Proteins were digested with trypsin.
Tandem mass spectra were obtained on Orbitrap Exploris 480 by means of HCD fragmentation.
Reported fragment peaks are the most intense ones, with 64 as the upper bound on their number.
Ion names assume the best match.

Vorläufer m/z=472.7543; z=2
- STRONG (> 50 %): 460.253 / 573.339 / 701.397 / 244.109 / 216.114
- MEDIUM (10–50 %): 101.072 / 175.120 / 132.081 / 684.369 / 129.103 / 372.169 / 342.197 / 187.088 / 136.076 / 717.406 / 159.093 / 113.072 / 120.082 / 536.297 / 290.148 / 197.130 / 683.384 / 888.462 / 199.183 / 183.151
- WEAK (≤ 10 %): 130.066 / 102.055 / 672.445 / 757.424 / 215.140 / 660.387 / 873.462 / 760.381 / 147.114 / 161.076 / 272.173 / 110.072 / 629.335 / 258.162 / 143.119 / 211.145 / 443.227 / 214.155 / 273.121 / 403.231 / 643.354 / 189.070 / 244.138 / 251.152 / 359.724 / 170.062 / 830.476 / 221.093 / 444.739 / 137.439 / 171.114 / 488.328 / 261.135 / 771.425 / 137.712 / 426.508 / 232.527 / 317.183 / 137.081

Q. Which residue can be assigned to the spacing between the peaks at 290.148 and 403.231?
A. The residue mass of leucine or isoleucine (L/I) is 113.084, which matches the gap of 113.083.

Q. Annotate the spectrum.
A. y1 = 175.120; y2 = 290.148; y3 = 403.231; y4 = 460.253; y5 = 573.339; y6 = 701.397; b2 = 244.109; b3 = 372.169; y2-NH3 = 273.121; y4-NH3 = 443.227; y6-H2O = 683.384; y6-NH3 = 684.369; y6-H2O^2+ = 342.197; a2 = 216.114; int. IG-CO = 143.119; int. IG = 171.114; Imm-Q = 101.072; Imm-W = 159.093

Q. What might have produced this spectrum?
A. GWQIGIDR, probability 99%

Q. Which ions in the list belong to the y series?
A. y1, y2, y3, y4, y5 and y6.

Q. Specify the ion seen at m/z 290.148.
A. m/z 290.148: y2, the last 2 residues (DR), charge 1+.